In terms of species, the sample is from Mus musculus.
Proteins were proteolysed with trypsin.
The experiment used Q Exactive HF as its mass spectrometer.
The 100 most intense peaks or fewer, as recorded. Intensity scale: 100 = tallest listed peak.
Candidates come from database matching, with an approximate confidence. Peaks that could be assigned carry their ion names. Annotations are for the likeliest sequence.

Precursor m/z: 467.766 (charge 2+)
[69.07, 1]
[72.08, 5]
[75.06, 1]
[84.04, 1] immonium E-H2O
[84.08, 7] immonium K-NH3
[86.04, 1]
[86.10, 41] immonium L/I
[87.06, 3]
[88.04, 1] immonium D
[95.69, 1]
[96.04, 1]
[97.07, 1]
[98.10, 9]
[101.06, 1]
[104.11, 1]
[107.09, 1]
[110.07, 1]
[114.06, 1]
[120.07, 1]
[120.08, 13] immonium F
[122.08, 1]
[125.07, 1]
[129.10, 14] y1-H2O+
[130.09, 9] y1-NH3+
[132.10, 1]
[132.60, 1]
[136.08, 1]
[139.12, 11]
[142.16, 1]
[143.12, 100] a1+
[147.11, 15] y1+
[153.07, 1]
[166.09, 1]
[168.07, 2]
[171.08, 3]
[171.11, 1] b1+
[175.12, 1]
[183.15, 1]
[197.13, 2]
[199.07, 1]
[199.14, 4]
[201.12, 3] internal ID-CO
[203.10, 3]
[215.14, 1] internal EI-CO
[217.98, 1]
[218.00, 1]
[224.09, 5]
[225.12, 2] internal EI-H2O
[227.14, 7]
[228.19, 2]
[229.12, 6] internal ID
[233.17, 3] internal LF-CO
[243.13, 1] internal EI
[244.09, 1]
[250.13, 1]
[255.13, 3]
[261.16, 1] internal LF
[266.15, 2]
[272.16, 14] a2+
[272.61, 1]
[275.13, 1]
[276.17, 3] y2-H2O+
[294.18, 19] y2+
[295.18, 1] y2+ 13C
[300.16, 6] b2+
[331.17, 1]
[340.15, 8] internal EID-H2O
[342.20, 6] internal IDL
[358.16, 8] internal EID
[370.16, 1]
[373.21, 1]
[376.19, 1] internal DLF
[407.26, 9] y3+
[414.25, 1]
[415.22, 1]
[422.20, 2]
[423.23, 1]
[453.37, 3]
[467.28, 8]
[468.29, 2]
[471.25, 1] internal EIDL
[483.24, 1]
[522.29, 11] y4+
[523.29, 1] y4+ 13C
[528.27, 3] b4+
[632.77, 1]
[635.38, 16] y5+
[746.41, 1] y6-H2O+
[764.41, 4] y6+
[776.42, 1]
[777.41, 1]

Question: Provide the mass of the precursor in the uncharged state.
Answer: Applying (m/z − 1.00728) × 2 yields 933.517 Da.

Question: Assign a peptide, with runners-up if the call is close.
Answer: (+57.02)-LEIDLFK [strong]

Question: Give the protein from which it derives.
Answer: Vascular cell adhesion protein 1 (Vcam1, P29533), residues 148 to 154 (not unique: other genes encoding it, 1).